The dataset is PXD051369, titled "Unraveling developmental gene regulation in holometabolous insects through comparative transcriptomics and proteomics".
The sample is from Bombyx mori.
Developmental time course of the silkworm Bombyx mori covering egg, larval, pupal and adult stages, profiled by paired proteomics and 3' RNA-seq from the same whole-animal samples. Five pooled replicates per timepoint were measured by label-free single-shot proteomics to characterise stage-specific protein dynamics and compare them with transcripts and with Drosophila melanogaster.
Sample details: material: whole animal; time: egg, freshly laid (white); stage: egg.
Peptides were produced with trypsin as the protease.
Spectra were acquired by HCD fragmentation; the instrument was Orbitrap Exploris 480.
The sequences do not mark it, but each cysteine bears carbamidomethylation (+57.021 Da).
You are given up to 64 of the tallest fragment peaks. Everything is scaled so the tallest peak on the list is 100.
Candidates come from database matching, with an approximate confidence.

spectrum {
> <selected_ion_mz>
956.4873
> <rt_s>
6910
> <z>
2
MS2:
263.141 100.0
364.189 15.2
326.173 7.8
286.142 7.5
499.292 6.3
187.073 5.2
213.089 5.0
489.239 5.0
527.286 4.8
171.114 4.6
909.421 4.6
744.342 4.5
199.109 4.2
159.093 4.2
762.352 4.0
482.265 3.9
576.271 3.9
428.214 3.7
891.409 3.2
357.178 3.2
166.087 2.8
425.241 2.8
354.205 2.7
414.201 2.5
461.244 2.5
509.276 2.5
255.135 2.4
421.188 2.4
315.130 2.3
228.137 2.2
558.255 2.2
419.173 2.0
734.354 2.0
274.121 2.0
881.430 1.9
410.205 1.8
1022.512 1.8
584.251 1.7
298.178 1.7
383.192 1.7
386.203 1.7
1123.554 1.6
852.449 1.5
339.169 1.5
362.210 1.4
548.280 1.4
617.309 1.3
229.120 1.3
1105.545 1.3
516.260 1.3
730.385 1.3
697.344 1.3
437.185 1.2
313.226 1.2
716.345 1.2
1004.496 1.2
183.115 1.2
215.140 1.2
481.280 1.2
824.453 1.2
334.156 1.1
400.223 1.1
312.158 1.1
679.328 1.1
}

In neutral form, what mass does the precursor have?
1910.960 Da, calculated as (m/z − 1.00728) × 2.

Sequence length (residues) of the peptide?
Residues: 17.

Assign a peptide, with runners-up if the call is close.
GEVAGLPDIYSWFITPF, 99%

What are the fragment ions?
Imm-W: 159.093
y1: 166.087
internal VA: 171.114
b2: 187.073
internal TP: 199.109
internal PD: 213.089
internal IT: 215.140
internal VAG: 228.137
internal EV: 229.120
y2: 263.141
internal SW: 274.121
b3: 286.142
internal LPD: 326.173
internal WF: 334.156
b4-18: 339.169
b4: 357.178
internal FIT: 362.210
y3: 364.189
a5: 386.203
b5: 414.201
internal YSW-18: 419.173
internal SWF: 421.188
internal YSW: 437.185
internal PDIY: 489.239
a6: 499.292
b6-18: 509.276
b6: 527.286
internal PDIYS: 576.271
internal YSWF: 584.251
internal PDIYSW: 762.352
a9: 824.453
b9: 852.449

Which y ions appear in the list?
y1, y2 and y3.

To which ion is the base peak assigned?
That's y2 at m/z 263.141, in other words the last 2 residues (PF), charge 1+.